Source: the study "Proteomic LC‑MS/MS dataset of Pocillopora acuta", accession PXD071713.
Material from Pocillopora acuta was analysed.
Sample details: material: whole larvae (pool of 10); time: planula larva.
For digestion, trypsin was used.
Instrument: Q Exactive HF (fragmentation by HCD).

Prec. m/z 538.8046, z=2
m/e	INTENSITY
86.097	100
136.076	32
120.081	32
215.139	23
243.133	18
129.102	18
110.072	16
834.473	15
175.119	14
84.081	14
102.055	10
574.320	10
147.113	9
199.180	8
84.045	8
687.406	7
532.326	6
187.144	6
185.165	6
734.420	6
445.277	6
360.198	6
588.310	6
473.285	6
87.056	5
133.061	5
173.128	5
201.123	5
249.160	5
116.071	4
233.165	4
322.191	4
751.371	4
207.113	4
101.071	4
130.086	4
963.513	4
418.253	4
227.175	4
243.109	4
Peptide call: LEFLEGQLK
Estimated probability: 0.99
Chemical formula: C50H81N11O15
Explained intensity: 62%
Bond coverage: 6 of 8
Precursor neutral mass: 1075.595 Da
Residues whose order the peaks leave open: G6-L8
Ions assigned:
immonium E-H2O 84.05
immonium K-NH3 84.08
immonium L/I 86.10
immonium Q 101.07
immonium E 102.06
immonium F 120.08
y1-H2O 129.10
y1-NH3 130.09
y1 147.11
a2 215.14
b2 243.13
y4 445.28
y5 574.32
y6 687.41
y7 834.47
y8 963.51